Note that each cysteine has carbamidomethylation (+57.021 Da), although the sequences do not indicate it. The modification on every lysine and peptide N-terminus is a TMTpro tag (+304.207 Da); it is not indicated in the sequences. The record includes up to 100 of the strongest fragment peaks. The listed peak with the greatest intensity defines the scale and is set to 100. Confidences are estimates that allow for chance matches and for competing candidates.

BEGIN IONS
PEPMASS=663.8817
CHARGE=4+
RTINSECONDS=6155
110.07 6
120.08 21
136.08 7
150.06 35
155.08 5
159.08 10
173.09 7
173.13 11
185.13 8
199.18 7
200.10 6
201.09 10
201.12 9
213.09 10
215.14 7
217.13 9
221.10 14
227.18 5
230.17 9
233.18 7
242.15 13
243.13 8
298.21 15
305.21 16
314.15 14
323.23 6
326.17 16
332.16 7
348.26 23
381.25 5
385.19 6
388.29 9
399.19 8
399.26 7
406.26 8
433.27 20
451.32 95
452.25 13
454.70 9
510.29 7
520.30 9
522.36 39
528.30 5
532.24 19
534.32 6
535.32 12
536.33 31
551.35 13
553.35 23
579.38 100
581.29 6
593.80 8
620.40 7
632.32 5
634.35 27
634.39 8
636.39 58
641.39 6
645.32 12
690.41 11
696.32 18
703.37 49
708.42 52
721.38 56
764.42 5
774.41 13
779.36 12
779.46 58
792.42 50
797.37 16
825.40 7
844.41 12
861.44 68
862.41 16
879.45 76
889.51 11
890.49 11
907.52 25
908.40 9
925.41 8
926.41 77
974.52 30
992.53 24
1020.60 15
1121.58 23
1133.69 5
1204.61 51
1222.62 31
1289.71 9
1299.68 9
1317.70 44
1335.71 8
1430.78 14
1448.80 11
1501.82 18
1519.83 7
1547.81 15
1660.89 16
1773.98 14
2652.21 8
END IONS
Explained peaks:
  451.32 y1 +K
  522.36 y2 +A
  579.38 y3 +G
  708.42 y4 +E
  779.46 y5 +A
  907.52 y6 +Q
  1020.60 y7 +L
  1133.69 y8 +L
  433.27 b1 +Q
  520.30 b2 +S
  634.35 b3 +N
  721.38 b4 +S
  792.42 b5 +A
  879.45 b6 +S
  992.53 b7 +L
  1121.58 b8 +E
  1222.62 b9 +T
  1335.71 b10 +L
  1448.80 b11 +L
  1519.83 b12 +A
  690.41 y4-18
  889.51 y6-18
  890.49 y6-17
  703.37 b4-18
  774.41 b5-18
  861.44 b6-18
  974.52 b7-18
  1204.61 b9-18
  1317.70 b10-18
  1430.78 b11-18
  1501.82 b12-18
  764.42 a5
  159.08 SA internal
  173.09 AE-28 internal
  173.13 SL-28 internal
  185.13 LA internal
  199.18 LL-28 internal
  200.10 QA internal
  201.09 AE internal
  201.12 SL internal
  215.14 TL internal
  227.18 LL internal
  242.15 LQ internal
  243.13 LE internal
  298.21 LLA internal
  399.26 TLLA internal
  305.21 whole tag
Assignment: QSNSASLETLLALLQAEGAK (confidence 0.99)
Elemental formula: C103[13C]14H200N26[15N]4O38; Theoretical neutral mass: 2651.4991 Da; Precursor error: -0.5 ppm; Matched intensity: 62%; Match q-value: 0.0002; Taxon: Rattus norvegicus; Measured neutral mass: 2651.498 Da; Residues whose order the peaks leave open: none

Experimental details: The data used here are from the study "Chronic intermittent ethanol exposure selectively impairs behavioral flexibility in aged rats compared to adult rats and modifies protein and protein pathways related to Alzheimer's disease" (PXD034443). The biological material was derived from Rattus norvegicus. Sample conditions: material: hippocampus; time: aged (70 weeks old at start); tmt mix: ethanol gavage and water gavage rats; fraction: 12. The enzyme used for digestion was trypsin. Acquisition was done on Q Exactive HF.